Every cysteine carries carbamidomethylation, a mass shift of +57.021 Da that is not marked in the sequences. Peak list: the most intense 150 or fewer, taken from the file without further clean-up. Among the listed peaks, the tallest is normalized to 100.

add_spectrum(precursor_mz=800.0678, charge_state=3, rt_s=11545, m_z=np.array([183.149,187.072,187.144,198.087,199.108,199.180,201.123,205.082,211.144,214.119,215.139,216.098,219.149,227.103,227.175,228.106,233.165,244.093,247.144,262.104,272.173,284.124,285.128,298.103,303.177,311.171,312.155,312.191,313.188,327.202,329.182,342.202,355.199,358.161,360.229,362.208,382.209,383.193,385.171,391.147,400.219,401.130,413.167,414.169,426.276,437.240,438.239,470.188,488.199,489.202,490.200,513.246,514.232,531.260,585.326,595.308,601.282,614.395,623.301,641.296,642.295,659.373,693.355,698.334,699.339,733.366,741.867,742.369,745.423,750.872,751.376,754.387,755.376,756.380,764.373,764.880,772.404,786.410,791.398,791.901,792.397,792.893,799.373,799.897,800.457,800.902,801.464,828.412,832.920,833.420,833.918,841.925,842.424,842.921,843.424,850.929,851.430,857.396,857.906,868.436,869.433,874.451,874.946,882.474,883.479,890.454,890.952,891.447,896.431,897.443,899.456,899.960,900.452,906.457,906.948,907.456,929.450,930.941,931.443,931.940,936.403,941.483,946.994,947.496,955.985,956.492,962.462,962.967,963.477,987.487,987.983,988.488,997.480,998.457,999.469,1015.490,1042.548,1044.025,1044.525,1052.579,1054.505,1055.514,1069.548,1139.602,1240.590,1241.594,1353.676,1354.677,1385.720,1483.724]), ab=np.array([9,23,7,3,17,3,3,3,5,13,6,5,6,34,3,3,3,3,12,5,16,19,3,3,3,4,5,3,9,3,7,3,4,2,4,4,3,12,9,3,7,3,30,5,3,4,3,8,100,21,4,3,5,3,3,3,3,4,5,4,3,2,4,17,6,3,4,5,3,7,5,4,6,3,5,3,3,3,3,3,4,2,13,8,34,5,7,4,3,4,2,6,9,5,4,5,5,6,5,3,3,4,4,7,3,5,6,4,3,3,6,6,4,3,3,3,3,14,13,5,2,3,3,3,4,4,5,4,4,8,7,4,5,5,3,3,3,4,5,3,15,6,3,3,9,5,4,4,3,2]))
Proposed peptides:
* QSLAMQLNEKLEDVTPLPEGEG (0.99)
Formula: C102H168N26O38S; Calculated monoisotopic mass: 2397.1734 Da; Mass error: +3.4 ppm; Matched intensity: 57%; Cleavages seen: 14 of 21; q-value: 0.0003; Neutral mass: 2397.182 Da
Peaks accounted for:
internal PL-CO	183.149
y2-H2O	187.072
b2-H2O	198.087
internal TP	199.108
internal SL	201.123
y2	205.082
internal PL	211.144
b2	216.098
internal PE	227.103
internal PE 13C	228.106
y3-H2O	244.093
y3	262.104
internal PEG	284.124
internal PEG 13C	285.128
b3-H2O	311.171
b3-NH3	312.155
internal TPL	312.191
b3	329.182
internal LED	358.161
b4-H2O	382.209
b4-NH3	383.193
y4	391.147
b4	400.219
internal PEGE	413.167
internal PEGE 13C	414.169
internal PLPE	437.240
internal PLPE 13C	438.239
y5-H2O	470.188
y5	488.199
y5 13C	489.202
b5-H2O	513.246
b5-NH3	514.232
b5	531.260
y6	601.282
internal PLPEGE	623.301
b12^2+	693.355
y7	698.334
y7 13C	699.339
b13-H2O^2+	741.867
b13-H2O^2+ 13C	742.369
b13^2+	750.872
b13^2+ 13C	751.376
b7-H2O	754.387
b7-NH3	755.376
b7-NH3 13C	756.380
b7	772.404
b14-H2O^2+	791.398
b14-H2O^2+ 13C	791.901
b14-H2O^2+ 13C2	792.397
b14-H2O^2+ 13C3	792.893
b15-H2O^2+	841.925
b15-NH3^2+	842.424
b15-NH3^2+ 13C	842.921
b15-NH3^2+ 13C2	843.424
b15^2+	850.929
b15^2+ 13C	851.430
b8-H2O	868.436
b8-H2O 13C	869.433
b16-H2O^2+	890.454
b16-NH3^2+	890.952
b16-NH3^2+ 13C	891.447
b16^2+	899.456
b16^2+ 13C	899.960
b17-H2O^2+	946.994
b17-H2O^2+ 13C	947.496
a9	987.487
a9 13C	988.488
b9-H2O	997.480
b9-NH3	998.457
b9-NH3 13C	999.469
b9	1015.490
b12	1385.720

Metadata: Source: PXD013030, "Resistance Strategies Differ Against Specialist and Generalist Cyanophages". Experimental condition: organism: Synechococcus; treatment: cyanophage infection. Enzyme: trypsin. Fragmentation by HCD; spectra measured on Q Exactive.